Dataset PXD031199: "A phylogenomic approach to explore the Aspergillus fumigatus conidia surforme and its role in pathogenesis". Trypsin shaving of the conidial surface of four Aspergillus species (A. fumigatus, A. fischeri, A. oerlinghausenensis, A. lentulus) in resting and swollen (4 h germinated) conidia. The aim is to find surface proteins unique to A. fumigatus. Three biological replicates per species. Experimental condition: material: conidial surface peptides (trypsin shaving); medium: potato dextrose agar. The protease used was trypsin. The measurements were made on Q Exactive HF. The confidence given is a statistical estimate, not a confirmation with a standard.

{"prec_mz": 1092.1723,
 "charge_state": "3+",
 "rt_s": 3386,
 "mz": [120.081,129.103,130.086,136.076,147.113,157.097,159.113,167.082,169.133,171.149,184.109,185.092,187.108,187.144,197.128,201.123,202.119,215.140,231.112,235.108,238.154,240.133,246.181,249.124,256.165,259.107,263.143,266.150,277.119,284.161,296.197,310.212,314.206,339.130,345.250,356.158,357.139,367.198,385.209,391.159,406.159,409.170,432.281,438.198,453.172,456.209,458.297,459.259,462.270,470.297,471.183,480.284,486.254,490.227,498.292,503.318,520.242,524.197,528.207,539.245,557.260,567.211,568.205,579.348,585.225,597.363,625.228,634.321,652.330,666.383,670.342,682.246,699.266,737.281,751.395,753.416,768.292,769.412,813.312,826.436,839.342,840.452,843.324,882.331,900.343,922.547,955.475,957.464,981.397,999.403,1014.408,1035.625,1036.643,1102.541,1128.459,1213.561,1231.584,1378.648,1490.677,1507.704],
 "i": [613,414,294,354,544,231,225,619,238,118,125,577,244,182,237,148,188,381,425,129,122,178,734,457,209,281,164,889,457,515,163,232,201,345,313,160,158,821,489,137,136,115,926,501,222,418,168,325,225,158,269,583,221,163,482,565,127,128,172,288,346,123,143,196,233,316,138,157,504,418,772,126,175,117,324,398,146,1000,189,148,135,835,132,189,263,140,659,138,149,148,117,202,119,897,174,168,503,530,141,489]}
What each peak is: 120.081 immonium F; 129.103 y1-H2O; 130.086 y1-NH3; 136.076 immonium Y; 147.113 y1; 157.097 int(VG); 159.113 int(SV-CO); 167.082 int(PS-H2O); 185.092 int(PS); 187.108 int(SV); 187.144 int(TL-CO); 197.128 int(TL-H2O); 201.123 int(VT); 215.140 int(TL); 235.108 int(YA); 246.181 y2; 249.124 int(EF-CO); 259.107 int(EF-H2O); 266.150 int(PSV-H2O); 277.119 int(EF); 284.161 int(PSV); 296.197 int(VTL-H2O); 314.206 int(VTL); 339.130 b4-H2O; 345.250 y3; 356.158 int(PSGN); 357.139 b4; 385.209 int(PSVT); 406.159 int(EFE); 409.170 int(SSYA); 432.281 y4; 438.198 b5-H2O; 456.209 b5; 471.183 int(PSGND); 498.292 int(PSVTL); 503.318 y5; 528.207 int(PSGNDG); 539.245 b6-H2O; 557.260 b6; 597.363 int(PSVTLV); 652.330 b7-H2O; 666.383 y6; 670.342 b7; 751.395 b8-H2O; 753.416 y7; 769.412 b8; 826.436 b9; 840.452 y8; 955.475 y9; 1102.541 y10; 1231.584 y11; 1378.648 y12; 1490.677 y13-NH3; 1507.704 y13
Putative peptide: GDPSVTLVGGPSGNDGGNSVEFEFDSSYASVVK
Chance of being right: 0.99
Runners-up: n/a
Calculated mass: 3273.4950 Da; Precursor error: +0.0 ppm; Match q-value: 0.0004; Neutral mass: 3273.495 Da; Order not fixed by the main ion series: G1-S4, G10-V20